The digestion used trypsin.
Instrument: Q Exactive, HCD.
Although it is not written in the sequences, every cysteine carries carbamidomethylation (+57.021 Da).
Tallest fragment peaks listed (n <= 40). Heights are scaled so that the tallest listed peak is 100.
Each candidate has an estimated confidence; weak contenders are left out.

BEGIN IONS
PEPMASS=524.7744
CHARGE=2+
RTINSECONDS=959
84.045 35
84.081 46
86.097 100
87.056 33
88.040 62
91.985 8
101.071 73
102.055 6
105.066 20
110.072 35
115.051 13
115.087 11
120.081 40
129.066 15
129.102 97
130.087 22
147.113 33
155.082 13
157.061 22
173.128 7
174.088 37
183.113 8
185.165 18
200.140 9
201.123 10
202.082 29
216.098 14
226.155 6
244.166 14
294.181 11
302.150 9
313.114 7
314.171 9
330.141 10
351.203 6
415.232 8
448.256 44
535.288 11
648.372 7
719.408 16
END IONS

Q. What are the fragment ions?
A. immonium L/I 86.097; y1-H2O 129.102; immonium Q 101.071; immonium K-NH3 84.081; y4 448.256; immonium F 120.081; a2 174.088; immonium Q-NH3 84.045; a1 87.056; y1 147.113; b2 202.082; y1-NH3 130.087; y7 719.408; SQ internal 216.098; PG internal 155.082; y5 535.288; y2 294.181; LS internal 201.123; b3 330.141; a3 302.150; LS-H2O internal 183.113; y8-H2O++ 415.232; y6 648.372; LS-CO internal 173.128; b3-NH3 313.114; y3 351.203

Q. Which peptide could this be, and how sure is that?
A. NSQALSPGFK
Assignment confidence: 99%

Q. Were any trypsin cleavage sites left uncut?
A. Count: 0.